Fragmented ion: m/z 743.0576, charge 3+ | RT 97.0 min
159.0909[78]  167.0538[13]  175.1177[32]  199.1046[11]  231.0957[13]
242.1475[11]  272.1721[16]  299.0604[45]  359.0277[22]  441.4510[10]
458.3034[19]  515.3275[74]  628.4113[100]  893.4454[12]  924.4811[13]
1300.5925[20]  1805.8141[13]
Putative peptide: ESSNQAKPTELDWIIGLAVR
Est. probability: 0.90
Close rivals: nothing close
Share of listed intensity explained: 71%
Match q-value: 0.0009
Source protein: Outer membrane protein (NITMOv2_2533, A0A0K2GDC3)
Residues: 231-250
Taxon: Nitrospira moscoviensis
Neutral mass: 2226.151 Da
Marked peaks:
- 628.4113: y6
- 159.0909: immonium W
- 515.3275: y5
- 175.1177: y1
- 1300.5925: b12
- 458.3034: y4
- 231.0957: int TE
- 242.1475: int GLA
- 199.1046: int PT

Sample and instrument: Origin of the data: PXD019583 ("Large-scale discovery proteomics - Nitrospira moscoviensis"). The biological source of the sample is Nitrospira moscoviensis. Experimental condition: run type: fraction series; strain: M-1; genome: NZ_CP011801.1; material: cells; medium: NOB mineral salts medium with nitrite; setting: membrane bioreactor, steady state; extract: soluble protein fraction, high pH reversed-phase fractionated; fraction: high pH fraction 8. Proteins were cut into peptides with trypsin. The experiment used Q Exactive as its mass spectrometer.